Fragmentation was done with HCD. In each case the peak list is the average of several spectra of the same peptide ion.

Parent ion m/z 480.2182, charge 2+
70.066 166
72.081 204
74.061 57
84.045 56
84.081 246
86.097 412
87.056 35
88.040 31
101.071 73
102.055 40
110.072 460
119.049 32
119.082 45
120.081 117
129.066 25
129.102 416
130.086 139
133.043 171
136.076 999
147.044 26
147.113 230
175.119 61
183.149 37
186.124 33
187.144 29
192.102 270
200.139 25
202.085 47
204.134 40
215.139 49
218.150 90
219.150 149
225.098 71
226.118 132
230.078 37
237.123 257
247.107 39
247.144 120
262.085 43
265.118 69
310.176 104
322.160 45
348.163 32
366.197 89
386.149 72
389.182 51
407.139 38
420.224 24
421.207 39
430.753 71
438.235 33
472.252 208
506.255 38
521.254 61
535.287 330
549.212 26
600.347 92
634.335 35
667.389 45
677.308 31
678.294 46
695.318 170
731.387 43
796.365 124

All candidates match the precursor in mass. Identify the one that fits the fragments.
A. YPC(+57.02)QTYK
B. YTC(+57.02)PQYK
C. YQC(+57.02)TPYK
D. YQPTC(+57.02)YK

Select B (YTC(+57.02)PQYK). Matches (b and y ions) = 4 for A, 8 for B, 3 for C and 4 for D.

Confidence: 99%
Assigned peaks: 70.066: imm P, 74.061: imm T, 84.045: imm Q-NH3, 84.081: imm K-NH3, 101.071: imm Q, 129.102: y1-H2O, 130.086: y1-NH3, 133.043: imm C(cam), 136.076: imm Y, 147.113: y1, 237.123: a2, 247.107: b2-H2O, 265.118: b2, 310.176: y2, 348.163: y5++, 386.149: C(+57.02)PQ internal, 389.182: PQY internal, 407.139: b3-H2O, 420.224: y3-H2O, 421.207: y3-NH3, 438.235: y3, 535.287: y4, 549.212: C(+57.02)PQY internal, 678.294: y5-NH3, 695.318: y5, 796.365: y6